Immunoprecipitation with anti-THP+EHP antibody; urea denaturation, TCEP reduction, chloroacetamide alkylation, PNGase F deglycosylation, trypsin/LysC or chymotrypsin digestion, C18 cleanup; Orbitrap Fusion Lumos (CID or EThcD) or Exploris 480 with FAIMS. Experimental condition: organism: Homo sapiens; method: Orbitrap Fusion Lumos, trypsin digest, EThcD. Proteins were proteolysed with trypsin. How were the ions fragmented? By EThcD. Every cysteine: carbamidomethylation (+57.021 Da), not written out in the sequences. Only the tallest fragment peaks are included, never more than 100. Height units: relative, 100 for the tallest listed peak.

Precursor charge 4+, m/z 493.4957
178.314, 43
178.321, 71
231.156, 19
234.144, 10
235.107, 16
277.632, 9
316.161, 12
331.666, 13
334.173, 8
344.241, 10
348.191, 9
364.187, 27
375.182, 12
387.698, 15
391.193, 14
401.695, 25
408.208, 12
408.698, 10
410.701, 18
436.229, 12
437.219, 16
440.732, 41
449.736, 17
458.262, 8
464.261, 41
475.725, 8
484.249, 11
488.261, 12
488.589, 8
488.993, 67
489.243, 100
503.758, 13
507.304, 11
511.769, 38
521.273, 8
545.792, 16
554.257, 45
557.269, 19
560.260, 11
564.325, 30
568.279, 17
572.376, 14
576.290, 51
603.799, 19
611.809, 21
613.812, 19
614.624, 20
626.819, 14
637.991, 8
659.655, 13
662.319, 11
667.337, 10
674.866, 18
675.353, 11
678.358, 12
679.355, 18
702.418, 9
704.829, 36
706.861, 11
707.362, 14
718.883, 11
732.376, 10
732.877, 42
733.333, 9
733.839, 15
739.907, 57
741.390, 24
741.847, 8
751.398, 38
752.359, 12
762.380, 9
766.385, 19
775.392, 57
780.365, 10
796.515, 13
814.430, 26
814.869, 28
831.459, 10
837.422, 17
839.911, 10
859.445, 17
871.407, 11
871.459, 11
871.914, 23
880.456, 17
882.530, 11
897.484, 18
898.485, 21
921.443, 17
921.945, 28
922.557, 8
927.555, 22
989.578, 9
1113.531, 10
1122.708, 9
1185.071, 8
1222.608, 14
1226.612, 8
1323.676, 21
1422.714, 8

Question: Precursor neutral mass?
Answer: 1969.954 Da. Working: subtract the proton mass 1.00728 from the m/z, then multiply by 4.

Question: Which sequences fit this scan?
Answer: GRLYGDSAEFLSVHEYK
Reliability: 0.99

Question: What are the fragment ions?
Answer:
231.156: c2
331.666: b6++
344.241: c3
348.191: int(FLS)
375.182: b7++
401.695: b8-H2O++
408.208: y10+++
410.701: b8++
437.219: y11+++
488.993: p-H2O++++
489.243: p-NH3++++
503.758: z8++
507.304: c4
511.769: y8++
557.269: c10++
560.260: z4
564.325: c5
568.279: z9++
576.290: y9++
603.799: z10++
611.809: y10++
613.812: c11++
662.319: b6
675.353: y5
679.355: c6
704.829: z12++
706.861: c13++
707.362: c13++ 13C
733.333: z13++
733.839: z13++ 13C
762.380: y6
766.385: c7
775.392: c14++
814.869: z14++
837.422: c8
839.911: c15++
859.445: z7
871.407: z15++
871.914: z15++ 13C
921.443: c16++
921.945: c16++ 13C
1113.531: c10
1222.608: y10
1226.612: c11

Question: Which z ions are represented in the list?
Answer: z4, z7, z8, z9, z10, z12, z13, z14 and z15.